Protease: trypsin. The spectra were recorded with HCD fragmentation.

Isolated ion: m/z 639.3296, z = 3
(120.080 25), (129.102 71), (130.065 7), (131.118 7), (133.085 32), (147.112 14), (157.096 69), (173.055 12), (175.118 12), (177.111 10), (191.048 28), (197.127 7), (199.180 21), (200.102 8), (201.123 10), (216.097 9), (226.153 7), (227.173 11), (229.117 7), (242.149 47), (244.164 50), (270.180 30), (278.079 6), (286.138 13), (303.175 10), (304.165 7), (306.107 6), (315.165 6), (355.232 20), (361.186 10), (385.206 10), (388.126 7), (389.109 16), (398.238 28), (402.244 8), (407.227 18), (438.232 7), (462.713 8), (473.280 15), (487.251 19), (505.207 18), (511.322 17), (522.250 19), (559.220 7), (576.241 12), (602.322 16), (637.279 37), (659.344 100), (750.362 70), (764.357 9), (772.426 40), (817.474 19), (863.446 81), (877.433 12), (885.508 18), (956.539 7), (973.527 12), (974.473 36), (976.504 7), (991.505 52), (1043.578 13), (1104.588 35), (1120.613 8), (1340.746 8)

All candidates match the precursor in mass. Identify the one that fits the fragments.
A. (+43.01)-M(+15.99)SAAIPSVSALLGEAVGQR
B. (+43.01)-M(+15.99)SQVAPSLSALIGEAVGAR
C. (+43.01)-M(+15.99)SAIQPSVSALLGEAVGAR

B, namely (+43.01)-M(+15.99)SQVAPSLSALIGEAVGAR.

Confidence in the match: 99%
Annotation: y1 175.118 | y3 303.175 | y4 402.244 | y5 473.280 | y6 602.322 | y7 659.344 | y8 772.426 | y9 885.508 | y10 956.539 | y11 1043.578 | y14 1340.746 | b1 191.048 | b2 278.079 | b4 505.207 | b5 576.241 | b3-H2O 388.126 | b3-NH3 389.109 | b5-NH3 559.220 | int. SQV 315.165 | int. ALIG 355.232 | int. PSLS 385.206